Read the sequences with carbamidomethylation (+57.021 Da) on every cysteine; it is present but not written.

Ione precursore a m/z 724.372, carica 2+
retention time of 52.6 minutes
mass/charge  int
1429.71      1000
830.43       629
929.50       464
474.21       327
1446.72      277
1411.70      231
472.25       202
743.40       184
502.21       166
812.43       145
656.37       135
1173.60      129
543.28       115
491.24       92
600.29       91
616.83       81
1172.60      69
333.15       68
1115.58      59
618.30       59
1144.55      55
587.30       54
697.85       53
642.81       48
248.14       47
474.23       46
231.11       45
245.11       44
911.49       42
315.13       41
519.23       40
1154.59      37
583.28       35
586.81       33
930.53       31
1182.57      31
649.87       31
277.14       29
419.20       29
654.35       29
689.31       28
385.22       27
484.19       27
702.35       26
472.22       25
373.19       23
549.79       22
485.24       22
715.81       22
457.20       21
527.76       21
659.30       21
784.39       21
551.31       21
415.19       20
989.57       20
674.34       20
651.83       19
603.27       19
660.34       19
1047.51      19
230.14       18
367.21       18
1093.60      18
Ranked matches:
- QFGWVSSLASHTK (confidence 99%)
Explained intensity: 50% | Bonds covered: 10 of 12 | Stretches of unproven order: H11-K13
Explained peaks: 830.43 -> y(8); 929.50 -> y(9); 472.25 -> y(4); 743.40 -> y(7); 502.21 -> b(4)-17; 812.43 -> y(8)-18; 656.37 -> y(6); 543.28 -> y(5); 491.24 -> a(4); 600.29 -> b(5)-18; 1172.60 -> y(11); 333.15 -> b(3); 1115.58 -> y(10); 618.30 -> b(5); 642.81 -> b(12)-17^2+; 248.14 -> a(2); 911.49 -> y(9)-18; 519.23 -> b(4); 1154.59 -> y(11)-18; 586.81 -> y(11)^2+; 1182.57 -> b(11)-18; 385.22 -> y(3); 373.19 -> int(WVS); 549.79 -> y(10)-17^2+; 651.83 -> y(12)-17^2+; 660.34 -> y(12)^2+; 230.14 -> y(2)-18; 367.21 -> y(3)-18

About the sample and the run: The peptides come from proteins digested with trypsin. Analysis was carried out on timsTOF Pro.